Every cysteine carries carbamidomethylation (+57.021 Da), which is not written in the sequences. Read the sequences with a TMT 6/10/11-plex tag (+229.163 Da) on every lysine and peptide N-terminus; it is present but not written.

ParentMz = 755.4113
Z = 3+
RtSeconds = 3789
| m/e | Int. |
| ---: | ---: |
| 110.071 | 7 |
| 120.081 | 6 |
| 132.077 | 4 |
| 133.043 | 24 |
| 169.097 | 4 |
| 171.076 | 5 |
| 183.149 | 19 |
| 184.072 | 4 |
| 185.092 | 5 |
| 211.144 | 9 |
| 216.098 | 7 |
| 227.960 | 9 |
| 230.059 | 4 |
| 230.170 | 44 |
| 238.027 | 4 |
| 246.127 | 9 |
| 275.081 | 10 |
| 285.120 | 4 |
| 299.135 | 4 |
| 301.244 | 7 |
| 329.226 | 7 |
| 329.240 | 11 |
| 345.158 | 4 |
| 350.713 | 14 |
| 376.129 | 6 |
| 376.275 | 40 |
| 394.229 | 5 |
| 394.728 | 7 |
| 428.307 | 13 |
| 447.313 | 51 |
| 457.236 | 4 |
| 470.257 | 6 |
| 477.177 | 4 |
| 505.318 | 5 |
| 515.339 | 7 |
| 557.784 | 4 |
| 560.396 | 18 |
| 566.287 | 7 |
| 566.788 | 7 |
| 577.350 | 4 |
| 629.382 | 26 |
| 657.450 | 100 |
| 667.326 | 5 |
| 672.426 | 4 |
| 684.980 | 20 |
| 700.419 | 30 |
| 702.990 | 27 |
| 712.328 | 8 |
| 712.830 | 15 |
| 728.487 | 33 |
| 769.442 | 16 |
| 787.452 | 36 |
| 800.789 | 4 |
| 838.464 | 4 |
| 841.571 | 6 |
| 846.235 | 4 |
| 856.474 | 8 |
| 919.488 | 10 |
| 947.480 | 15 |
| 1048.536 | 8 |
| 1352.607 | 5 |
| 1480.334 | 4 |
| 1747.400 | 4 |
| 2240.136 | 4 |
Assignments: imm. C(cam) at 133.043, int. AP at 169.097, int. PL-CO at 183.149, int. PL at 211.144, int. TN at 216.098, whole tag at 230.170, int. NC at 275.081, a1 at 301.244, y4++ at 329.226, b1 at 329.240, int. CLA at 345.158, int. TNC at 376.129, y1 at 376.275, b2 at 428.307, y2 at 447.313, int. CTTN at 477.177, b3 at 515.339, y3 at 560.396, b4 at 629.382, y4 at 657.450, a5 at 672.426, b5 at 700.419, y5 at 728.487, b6-H2O at 769.442, b6 at 787.452, y6 at 841.571, a7 at 919.488, b7 at 947.480, b8 at 1048.536
Putative peptide: VVSNASCTTNCLAPLAK
Match confidence: 0.99
Modifications: only the fixed ones
Formula: C90[13C]8H168N24[15N]2O30S2

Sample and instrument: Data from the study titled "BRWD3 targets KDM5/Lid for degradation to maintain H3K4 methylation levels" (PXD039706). Biological source: Drosophila melanogaster. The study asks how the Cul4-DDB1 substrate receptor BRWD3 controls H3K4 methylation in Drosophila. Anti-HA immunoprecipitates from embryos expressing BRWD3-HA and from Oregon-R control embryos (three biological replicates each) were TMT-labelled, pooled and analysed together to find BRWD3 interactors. Recorded for this sample: material: embryos; time: 18-24 h after egg laying; extract: anti-HA immunoprecipitation; mixed conditions: BRWD3-HA IP and Oregon-R control IP, 3 replicates each. Cleavage enzyme: trypsin. Instrument: Orbitrap Fusion, HCD.